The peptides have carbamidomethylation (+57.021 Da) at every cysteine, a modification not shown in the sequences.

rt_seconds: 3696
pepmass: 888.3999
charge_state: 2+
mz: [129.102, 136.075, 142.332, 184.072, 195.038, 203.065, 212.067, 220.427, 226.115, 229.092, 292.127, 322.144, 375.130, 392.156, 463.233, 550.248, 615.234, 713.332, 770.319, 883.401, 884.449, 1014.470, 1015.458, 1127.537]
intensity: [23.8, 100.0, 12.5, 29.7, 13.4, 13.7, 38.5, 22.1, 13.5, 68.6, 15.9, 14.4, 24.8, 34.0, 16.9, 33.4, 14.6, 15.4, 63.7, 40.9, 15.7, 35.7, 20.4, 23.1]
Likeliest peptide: NNYQEIMLGYSDSNK
Probability correct: 99%
Close rivals: -
Modifications: none
Monoisotopic mass: 1774.7832 Da
Explained intensity: 73%
Bonds covered: 7 of 14
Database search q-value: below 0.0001
Protein match: Phosphoenolpyruvate carboxylase (ppc, Q97QX6)
Marked peaks:
Imm-Y	136.075
b2+	229.092
y7+	770.319
y8+	883.401
b2-NH3+	212.067
y9+	1014.470
b3+	392.156
y5+	550.248
b3-NH3+	375.130
y1-H2O+	129.102
y10+	1127.537
int(YQ)	292.127
int(SD)	203.065

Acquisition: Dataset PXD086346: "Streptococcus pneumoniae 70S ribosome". Species of origin: Streptococcus pneumoniae TIGR4. Sample details: strain: TIGR4; material: purified 70S ribosome; extract: in-gel trypsin digest, three gel slices. The protease here was trypsin. Acquired on Q Exactive HF.